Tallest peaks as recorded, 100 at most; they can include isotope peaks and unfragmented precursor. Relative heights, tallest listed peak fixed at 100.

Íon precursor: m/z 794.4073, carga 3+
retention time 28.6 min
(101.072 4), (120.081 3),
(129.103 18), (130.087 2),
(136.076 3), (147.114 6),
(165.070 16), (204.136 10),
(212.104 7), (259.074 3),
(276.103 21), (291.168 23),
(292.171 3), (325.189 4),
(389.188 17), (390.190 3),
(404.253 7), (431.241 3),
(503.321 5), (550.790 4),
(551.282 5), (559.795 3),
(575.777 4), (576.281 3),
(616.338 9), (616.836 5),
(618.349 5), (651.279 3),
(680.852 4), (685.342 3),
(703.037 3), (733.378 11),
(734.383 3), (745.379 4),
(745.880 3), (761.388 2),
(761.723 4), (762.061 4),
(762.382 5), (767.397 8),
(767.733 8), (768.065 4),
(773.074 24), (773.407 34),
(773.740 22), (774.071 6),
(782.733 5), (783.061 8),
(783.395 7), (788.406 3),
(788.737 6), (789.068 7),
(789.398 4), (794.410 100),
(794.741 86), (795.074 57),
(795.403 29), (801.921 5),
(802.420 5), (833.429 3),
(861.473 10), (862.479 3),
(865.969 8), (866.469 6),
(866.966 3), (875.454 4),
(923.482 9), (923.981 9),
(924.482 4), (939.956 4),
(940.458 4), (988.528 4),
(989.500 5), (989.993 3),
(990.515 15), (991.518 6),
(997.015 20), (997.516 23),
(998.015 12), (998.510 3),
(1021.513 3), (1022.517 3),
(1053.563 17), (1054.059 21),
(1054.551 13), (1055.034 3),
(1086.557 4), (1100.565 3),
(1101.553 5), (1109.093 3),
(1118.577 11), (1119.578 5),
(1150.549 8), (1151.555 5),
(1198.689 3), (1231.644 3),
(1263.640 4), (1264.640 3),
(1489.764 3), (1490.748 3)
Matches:
#1 M[Oxidation]QLFDKLEEIQEKDDVISGK (confidence 0.99)
Modifications: oxidation on M1 | Monoisotopic mass: 2380.1832 Da | Precursor error: +7.1 ppm | Share of listed intensity explained: 87% | Stretches of unproven order: M1-Q2
Annotation:
101.07 Imm-Q
120.08 Imm-F
129.10 y1-H2O
130.09 y1-NH3
147.11 y1
204.14 y2
212.10 b2-CH4SO
259.07 b2-NH3
276.10 b2
291.17 y3
292.17 y3 iso1
325.19 b3-CH4SO
389.19 b3
390.19 b3 iso1
404.25 y4
431.24 y8++
503.32 y5
550.79 y10-H2O++
551.28 y10-NH3++
559.80 y10++
575.78 b9++
576.28 b9++ iso1
616.34 y11++
616.84 y11++ iso1
618.35 y6
651.28 b5
680.85 y12++
733.38 y7
734.38 y7 iso1
745.38 y13++
745.88 y13++ iso1
773.07 prec-CH4SO+++
773.41 prec-CH4SO+++ iso1
773.74 prec-CH4SO+++ iso2
774.07 prec-CH4SO+++ iso3
788.41 prec-H2O+++
788.74 prec-NH3+++
789.07 prec-NH3+++ iso1
789.40 prec-NH3+++ iso2
794.41 prec+++
794.74 prec+++ iso1
795.07 prec+++ iso2
795.40 prec+++ iso3
801.92 y14++
802.42 y14++ iso1
861.47 y8
862.48 y8 iso1
865.97 y15++
866.47 y15++ iso1
866.97 y15++ iso2
923.48 y16++
923.98 y16++ iso1
924.48 y16++ iso2
939.96 b15++
940.46 b15++ iso1
990.52 y9
991.52 y9 iso1
997.02 y17++
997.52 y17++ iso1
998.02 y17++ iso2
998.51 y17++ iso3
1021.51 b8
1022.52 b8 iso1
1053.56 y18++
1054.06 y18++ iso1
1086.56 b9-CH4SO
1100.57 y10-H2O
1101.55 y10-NH3
1118.58 y10
1119.58 y10 iso1
1150.55 b9
1151.56 b9 iso1
1231.64 y11
1263.64 b10
1264.64 b10 iso1
1489.76 y13

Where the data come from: Sample details: material: cells; genotype: wild type; treatment: electron donor: ethanol; dose: 20 mM; medium: sulfate basal medium with cobalt and vitamin B12; time: mid-exponential phase. The digesting enzyme was trypsin. The instrument was Orbitrap Exploris 480, and the fragmentation method was HCD.